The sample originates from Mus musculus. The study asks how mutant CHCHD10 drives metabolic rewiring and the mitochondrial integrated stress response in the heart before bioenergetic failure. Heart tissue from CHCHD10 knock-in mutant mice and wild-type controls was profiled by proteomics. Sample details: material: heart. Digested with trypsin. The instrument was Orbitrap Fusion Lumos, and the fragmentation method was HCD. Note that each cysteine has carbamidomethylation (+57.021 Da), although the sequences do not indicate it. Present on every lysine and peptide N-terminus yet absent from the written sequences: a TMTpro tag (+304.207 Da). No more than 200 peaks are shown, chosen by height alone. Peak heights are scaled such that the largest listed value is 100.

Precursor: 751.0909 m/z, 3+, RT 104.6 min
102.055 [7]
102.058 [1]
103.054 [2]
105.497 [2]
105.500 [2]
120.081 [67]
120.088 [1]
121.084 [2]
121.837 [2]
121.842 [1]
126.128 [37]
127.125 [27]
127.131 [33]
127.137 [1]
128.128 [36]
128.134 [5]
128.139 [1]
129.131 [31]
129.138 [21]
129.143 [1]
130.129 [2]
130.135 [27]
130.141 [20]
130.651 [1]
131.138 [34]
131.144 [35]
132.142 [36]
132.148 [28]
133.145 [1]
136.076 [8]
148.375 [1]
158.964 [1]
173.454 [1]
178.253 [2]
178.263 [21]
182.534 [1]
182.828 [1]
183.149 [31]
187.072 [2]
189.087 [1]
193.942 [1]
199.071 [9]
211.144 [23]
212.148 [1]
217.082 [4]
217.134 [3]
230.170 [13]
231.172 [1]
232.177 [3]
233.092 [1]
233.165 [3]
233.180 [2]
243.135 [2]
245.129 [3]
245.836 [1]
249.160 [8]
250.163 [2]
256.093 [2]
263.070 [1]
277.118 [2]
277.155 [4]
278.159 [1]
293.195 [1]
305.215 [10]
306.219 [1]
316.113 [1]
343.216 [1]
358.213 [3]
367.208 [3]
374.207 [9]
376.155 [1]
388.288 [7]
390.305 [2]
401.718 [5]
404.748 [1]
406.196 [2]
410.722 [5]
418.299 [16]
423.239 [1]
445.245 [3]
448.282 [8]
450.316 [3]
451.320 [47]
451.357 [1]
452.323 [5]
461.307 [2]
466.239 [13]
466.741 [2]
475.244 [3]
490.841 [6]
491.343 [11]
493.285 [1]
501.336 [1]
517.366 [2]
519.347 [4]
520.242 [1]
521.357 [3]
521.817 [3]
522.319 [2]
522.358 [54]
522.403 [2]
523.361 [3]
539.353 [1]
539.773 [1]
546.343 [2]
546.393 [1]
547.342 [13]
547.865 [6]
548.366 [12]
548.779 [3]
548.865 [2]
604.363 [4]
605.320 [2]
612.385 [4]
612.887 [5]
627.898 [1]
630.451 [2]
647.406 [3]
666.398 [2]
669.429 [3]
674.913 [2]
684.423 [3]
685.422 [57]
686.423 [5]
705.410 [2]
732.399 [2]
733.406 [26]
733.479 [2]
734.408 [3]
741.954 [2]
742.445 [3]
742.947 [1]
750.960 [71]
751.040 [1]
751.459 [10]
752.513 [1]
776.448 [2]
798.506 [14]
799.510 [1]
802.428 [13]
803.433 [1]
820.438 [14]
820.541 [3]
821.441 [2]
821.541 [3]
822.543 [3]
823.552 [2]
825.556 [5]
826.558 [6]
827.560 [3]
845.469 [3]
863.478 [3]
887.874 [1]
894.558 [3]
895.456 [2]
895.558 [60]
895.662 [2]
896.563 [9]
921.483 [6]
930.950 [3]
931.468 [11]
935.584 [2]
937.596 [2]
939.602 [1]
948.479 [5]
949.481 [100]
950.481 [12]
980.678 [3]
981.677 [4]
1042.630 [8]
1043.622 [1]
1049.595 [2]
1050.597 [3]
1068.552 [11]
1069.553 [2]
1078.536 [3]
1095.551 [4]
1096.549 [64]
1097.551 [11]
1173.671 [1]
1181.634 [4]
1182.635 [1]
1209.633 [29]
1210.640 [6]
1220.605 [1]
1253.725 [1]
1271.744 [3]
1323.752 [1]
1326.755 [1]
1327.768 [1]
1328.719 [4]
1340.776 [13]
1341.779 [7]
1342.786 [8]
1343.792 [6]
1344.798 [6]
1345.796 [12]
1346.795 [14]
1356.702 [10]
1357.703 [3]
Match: LEGESEFLFPLYAK - 99%
Mods: only the fixed ones | Formula: C95[13C]14H165N17[15N]4O29 | Calculated mass: 2250.2433 Da | Backbone bonds with an ion: 13 of 13 | Measured neutral mass: 2250.251 Da
Marked peaks:
102.055	immonium E
120.081	immonium F
121.084	immonium F iso1
126.128	tag reporter
127.125	tag reporter
127.131	tag reporter
127.137	tag reporter
128.128	tag reporter
128.134	tag reporter
128.139	tag reporter
129.131	tag reporter
129.138	tag reporter
129.143	tag reporter
130.129	tag reporter
130.135	tag reporter
130.141	tag reporter
131.138	tag reporter
131.144	tag reporter
132.142	tag reporter
132.148	tag reporter
133.145	tag reporter
136.076	immonium Y
183.149	int PL-CO
187.072	int EG
189.087	int ES-CO
199.071	int ES-H2O
211.144	int PL
212.148	int PL iso1
217.082	int ES
217.134	int FP-CO
245.129	int FP
249.160	int LY-CO
250.163	int LY-CO iso1
277.118	int EF
277.155	int LY
278.159	int LY iso1
305.215	whole tag
306.219	whole tag iso1
316.113	int EGE
343.216	y3²⁺
358.213	int LFP
374.207	int PLY
390.305	a1
418.299	b1
445.245	int PLYA
448.282	y5²⁺
451.320	y1
452.323	y1 iso1
519.347	a2
521.817	y6²⁺
522.319	y6²⁺ iso1
522.358	y2
523.361	y2 iso1
547.342	b2
604.363	b3
685.422	y3
686.423	y3 iso1
705.410	a4
733.406	b4
734.408	b4 iso1
798.506	y4
799.510	y4 iso1
802.428	b5-H2O
803.433	b5-H2O iso1
820.438	b5
821.441	b5 iso1
895.558	y5
896.563	y5 iso1
921.483	a6
931.468	b6-H2O
949.481	b6
950.481	b6 iso1
1042.630	y6
1068.552	a7
1069.553	a7 iso1
1078.536	b7-H2O
1096.549	b7
1097.551	b7 iso1
1181.634	a8
1182.635	a8 iso1
1209.633	b8
1210.640	b8 iso1
1356.702	b9
1357.703	b9 iso1